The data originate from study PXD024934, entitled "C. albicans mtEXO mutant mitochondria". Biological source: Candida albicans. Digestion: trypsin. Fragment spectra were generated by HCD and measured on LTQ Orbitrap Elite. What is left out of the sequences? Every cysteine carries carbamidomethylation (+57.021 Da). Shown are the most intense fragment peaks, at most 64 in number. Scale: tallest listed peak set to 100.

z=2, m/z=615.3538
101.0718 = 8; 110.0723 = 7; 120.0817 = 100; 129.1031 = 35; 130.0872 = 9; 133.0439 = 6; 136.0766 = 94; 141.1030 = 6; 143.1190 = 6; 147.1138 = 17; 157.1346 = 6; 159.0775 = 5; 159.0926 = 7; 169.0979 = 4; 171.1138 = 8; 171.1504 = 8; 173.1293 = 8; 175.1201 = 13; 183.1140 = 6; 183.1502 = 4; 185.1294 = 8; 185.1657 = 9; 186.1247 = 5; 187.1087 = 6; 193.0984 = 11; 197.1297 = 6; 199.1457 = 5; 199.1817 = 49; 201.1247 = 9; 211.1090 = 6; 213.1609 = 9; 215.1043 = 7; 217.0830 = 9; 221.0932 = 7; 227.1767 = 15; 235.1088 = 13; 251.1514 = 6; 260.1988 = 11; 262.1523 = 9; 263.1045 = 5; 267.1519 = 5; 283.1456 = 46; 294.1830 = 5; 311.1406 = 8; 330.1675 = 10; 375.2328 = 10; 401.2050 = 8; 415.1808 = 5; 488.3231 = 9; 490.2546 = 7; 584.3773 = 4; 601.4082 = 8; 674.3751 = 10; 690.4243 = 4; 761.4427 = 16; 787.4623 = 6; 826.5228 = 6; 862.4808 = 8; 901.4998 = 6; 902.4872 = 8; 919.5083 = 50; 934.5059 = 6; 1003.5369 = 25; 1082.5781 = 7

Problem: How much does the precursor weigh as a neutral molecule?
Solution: 1228.693 Da = 2 × (m/z − 1.00728).

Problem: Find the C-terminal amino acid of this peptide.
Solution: Lysine [K].

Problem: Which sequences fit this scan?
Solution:
* IISEIAIDDLK 99%

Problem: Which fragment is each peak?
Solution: {"y1+ +K": 147.1138, "y2+ +L": 260.1988, "y4+ +DD": 490.2546, "y6+ +AI": 674.3751, "y7+ +I": 787.4623, "y9+ +SE": 1003.5369, "b2+ +II": 227.1767, "y1-H2O+": 129.1031, "y1-NH3+": 130.0872, "a2+": 199.1817}
Apparently also in the isolation window: FYGTCLLISR (2+), giving y1+ 175.1201, y2+ 262.1523, b2+ 311.1406, y4+ 488.3231, y5+ 601.4082, y6+ 761.4427, y8+ 919.5083, y9+ 1082.5781